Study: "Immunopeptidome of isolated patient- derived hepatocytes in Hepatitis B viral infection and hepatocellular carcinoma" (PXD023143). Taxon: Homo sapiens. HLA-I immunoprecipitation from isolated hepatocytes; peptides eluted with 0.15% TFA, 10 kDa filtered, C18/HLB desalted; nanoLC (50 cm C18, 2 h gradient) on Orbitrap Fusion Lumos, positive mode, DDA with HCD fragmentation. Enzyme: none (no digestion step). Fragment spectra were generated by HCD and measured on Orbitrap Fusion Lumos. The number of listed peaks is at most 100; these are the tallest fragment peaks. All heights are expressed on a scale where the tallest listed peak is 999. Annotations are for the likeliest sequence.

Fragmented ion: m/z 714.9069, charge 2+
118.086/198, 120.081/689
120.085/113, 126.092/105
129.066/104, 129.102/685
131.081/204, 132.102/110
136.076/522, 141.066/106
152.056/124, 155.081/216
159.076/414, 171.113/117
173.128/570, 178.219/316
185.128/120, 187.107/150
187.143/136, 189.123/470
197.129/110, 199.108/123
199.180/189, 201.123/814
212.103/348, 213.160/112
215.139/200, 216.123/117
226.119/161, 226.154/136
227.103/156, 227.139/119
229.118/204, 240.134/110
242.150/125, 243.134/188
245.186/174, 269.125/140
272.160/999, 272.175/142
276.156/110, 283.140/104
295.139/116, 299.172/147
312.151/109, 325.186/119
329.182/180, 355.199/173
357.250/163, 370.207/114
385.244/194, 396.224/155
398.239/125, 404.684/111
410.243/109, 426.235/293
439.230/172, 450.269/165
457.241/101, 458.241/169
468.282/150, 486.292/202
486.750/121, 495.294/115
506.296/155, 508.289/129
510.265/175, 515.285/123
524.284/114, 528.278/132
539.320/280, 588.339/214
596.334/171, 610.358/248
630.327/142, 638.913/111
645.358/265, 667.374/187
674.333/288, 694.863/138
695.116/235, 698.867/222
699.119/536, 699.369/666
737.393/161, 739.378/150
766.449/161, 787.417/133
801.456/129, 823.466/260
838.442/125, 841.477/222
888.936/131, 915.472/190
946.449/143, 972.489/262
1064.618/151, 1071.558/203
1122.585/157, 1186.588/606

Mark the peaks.
118.086 y1; 189.123 y2; 276.156 y3; 588.339 y7; 645.358 y8; 201.123 b2; 272.160 b3; 385.244 b4; 486.292 b5; 841.477 b10; 171.113 y2-H2O; 329.182 y4-H2O; 457.241 y6-H2O; 468.282 b5-H2O; 539.320 b6-H2O; 610.358 b7-H2O; 667.374 b8-H2O; 766.449 b9-H2O; 823.466 b10-H2O; 1064.618 b13-H2O; 173.128 a2; 357.250 a4; 242.150 internal LGA; 299.172 internal AAGV

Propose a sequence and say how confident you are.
{"SLALTAAGVGLGAASAV": 0.99}

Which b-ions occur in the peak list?
b2, b3, b4, b5 and b10.

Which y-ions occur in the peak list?
y1, y2, y3, y7 and y8.